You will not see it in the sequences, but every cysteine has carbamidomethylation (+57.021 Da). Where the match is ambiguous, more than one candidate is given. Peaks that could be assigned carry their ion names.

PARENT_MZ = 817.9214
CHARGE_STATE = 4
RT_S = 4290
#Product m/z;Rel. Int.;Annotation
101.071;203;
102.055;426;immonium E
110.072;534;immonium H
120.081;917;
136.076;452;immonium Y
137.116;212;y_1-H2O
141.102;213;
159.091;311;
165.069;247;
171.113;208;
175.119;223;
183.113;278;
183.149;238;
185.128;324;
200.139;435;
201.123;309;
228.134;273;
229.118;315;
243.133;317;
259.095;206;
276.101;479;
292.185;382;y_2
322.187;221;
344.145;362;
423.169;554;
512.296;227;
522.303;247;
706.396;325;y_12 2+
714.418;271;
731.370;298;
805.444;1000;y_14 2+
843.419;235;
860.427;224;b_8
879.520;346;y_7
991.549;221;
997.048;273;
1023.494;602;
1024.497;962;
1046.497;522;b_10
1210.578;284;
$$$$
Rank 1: YPMALGNLADLEELEPTPGR(+10.01)PDPLTLYHK(+8.01), toss-up, 60%

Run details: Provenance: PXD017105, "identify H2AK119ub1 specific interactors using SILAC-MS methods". The sample under study is from Homo sapiens. Digestion enzyme: trypsin. Instrument: Q Exactive, HCD.